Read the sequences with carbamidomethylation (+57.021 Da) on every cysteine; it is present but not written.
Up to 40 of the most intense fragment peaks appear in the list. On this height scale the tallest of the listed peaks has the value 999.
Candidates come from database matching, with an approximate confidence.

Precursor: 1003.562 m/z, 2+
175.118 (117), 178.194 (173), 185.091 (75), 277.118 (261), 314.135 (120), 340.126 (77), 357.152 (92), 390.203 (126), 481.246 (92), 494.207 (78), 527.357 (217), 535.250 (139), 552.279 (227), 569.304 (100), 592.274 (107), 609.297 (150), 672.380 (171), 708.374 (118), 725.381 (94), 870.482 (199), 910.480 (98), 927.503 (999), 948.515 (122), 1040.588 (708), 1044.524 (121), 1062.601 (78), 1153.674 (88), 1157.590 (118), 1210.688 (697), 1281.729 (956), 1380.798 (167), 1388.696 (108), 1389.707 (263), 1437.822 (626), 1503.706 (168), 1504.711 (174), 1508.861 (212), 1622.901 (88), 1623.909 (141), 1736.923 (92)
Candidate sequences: {"GLVNNAGVAGIIGPTPWLTR": "confident"}
PTMs: none | Share of listed intensity explained: 72% | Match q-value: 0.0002 | Protein: Retinol dehydrogenase 5 (RDH5, Q92781) | Position in protein: 107-126 | Protein's organism: Homo sapiens | Peptide ends: one end was not made by the enzyme | Residues whose order the peaks leave open: G1-V3, P14-T15, P16-T19
Assignments:
mz,ion
175.12,y1
357.15,int(NNAG)
481.25,b5-NH3
552.28,b6-NH3
569.30,b6
609.30,b7-NH3
672.38,y5
708.37,b8-NH3
870.48,y7
910.48,y8-NH3
927.50,y8
948.52,b11-H2O
1040.59,y9
1062.60,b12-NH3
1153.67,y10
1210.69,y11
1281.73,y12
1380.80,y13
1437.82,y14
1508.86,y15
1622.90,y16
1623.91,y16 M+1
1736.92,y17

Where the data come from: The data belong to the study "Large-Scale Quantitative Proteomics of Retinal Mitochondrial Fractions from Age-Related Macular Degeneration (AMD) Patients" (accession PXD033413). The origin of the sample is Homo sapiens. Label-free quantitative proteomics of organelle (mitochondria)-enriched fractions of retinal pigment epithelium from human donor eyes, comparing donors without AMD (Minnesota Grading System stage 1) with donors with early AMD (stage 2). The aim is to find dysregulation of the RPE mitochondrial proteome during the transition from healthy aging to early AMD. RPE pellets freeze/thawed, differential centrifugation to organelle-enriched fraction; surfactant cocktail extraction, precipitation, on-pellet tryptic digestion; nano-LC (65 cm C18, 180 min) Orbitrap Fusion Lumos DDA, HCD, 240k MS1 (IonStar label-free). Experimental condition: material: retinal pigment epithelium, organelle-enriched fraction; clinical group: early AMD (Minnesota Grading System stage 2). The peptides result from digestion with trypsin. Mass spectrometer used: Orbitrap Fusion Lumos.